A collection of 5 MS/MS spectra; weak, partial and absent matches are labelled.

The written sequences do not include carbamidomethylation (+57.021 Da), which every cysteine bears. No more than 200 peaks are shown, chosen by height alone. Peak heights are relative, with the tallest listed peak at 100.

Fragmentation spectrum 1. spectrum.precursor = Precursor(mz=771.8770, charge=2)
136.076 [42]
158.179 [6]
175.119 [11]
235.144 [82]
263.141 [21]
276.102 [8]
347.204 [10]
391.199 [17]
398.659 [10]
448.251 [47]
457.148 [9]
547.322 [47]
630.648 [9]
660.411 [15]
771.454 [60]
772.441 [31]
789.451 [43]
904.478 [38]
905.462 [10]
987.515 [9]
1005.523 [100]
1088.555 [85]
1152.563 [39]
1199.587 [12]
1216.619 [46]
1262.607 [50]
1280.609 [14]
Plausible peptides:
1) YVQM[+15.9949]TDEIVTTAR - near certain
Calculated mass: 1541.7396 Da; Matched intensity: 83%; Bond coverage: 10 of 12; Protein: sphinganine-1-phosphate aldolase (LOC113500470, A0A7E5W8S1); Position in protein: 398-410; Neutral mass: 1541.739 Da
Identified fragments:
175.119,y1
347.204,y3
448.251,y4
547.322,y5
660.411,y6
789.451,y7
904.478,y8
1005.523,y9
1152.563,y10
1280.609,y11
263.141,b2
391.199,b3
987.515,y9-H2O
1088.555,y10-CH4SO
1216.619,y11-CH4SO
1262.607,y11-H2O
235.144,a2
276.102,internal QM[+15.9949]
136.076,immonium Y

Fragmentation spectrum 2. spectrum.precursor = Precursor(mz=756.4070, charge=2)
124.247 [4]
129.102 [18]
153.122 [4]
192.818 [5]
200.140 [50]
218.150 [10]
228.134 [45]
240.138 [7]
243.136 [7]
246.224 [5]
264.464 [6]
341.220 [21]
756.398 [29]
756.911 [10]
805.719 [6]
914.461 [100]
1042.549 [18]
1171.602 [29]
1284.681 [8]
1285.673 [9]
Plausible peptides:
1) NLIEKPEDQQVAK - very likely
Calculated mass: 1510.7991 Da; Matched intensity: 79%; Bond coverage: 5 of 12; Protein: V-type proton ATPase subunit H isoform X1 (LOC113492751, A0A7E5VD25); Position in protein: 346-358; Neutral mass: 1510.799 Da
Identified fragments:
218.150,y2
914.461,y8
1042.549,y9
1171.602,y10
1284.681,y11
228.134,b2
341.220,b3
129.102,y1-H2O
200.140,a2
243.136,internal IE

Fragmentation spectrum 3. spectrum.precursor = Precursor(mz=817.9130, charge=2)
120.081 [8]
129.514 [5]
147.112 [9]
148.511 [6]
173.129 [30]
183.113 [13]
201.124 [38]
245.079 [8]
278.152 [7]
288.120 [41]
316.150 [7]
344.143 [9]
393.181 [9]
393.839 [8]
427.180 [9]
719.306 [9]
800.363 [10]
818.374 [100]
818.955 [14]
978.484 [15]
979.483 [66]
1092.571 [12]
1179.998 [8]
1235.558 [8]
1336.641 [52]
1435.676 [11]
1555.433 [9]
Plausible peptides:
1) VTVDELTLELEDMK - toss-up
2) VTVDEITLELEDMK - toss-up
Leucine and isoleucine cannot be told apart here.
Neutral mass: 1633.811 Da
Identified fragments for the first candidate:
147.112,y1
278.152,y2
393.181,y3
978.484,y8
201.124,b2
183.113,b2-H2O
173.129,a2
316.150,internal TVD
344.143,internal VDE

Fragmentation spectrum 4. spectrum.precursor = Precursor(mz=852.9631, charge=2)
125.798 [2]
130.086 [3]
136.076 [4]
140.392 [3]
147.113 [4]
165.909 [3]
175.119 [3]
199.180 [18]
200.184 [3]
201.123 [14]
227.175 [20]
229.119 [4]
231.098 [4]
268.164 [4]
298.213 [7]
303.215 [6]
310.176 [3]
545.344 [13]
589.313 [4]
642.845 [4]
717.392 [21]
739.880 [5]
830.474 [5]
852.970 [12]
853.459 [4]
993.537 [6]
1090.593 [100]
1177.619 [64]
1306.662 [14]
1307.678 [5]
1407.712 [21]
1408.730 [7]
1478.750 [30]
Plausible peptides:
1) LLATESPYIGDIEKR - near certain
Calculated mass: 1703.9094 Da; Matched intensity: 87%; Bond coverage: 11 of 14; Neutral mass: 1703.912 Da
Identified fragments:
175.119,y1
303.215,y2
545.344,y4
717.392,y6
830.474,y7
993.537,y8
1090.593,y9
1177.619,y10
589.313,y10(2+)
1306.662,y11
1407.712,y12
1478.750,y13
739.880,y13(2+)
227.175,b2
298.213,b3
199.180,a2
201.123,internal DI-CO
229.119,internal DI
231.098,internal TE
136.076,immonium Y
200.184,a2 iso1

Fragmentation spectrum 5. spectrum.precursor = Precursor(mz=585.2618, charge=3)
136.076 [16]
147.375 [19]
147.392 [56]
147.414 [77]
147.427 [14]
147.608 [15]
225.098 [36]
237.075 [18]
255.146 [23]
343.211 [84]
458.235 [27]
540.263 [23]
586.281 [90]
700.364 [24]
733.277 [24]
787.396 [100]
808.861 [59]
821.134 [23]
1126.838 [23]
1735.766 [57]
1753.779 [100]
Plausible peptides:
1) HSGYCAGPHSLEDAPR - very likely
Calculated mass: 1752.7638 Da; Matched intensity: 54%; Bond coverage: 7 of 15; Protein: Uncharacterized protein LOC113493124 (LOC113493124, A0A7E5VEQ8); Position in protein: 1024-1039; Neutral mass: 1752.764 Da
Identified fragments:
343.211,y3
458.235,y4
700.364,y6
787.396,y7
808.861,y15(2+)
225.098,b2
733.277,b7
255.146,y2-NH3
1753.779,p
136.076,immonium Y

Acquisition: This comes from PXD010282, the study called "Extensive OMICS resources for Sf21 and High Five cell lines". The study's record names Spodoptera frugiperda and Trichoplusia ni. Cleaved with trypsin. Note that fragments of known charge are reported as if singly charged.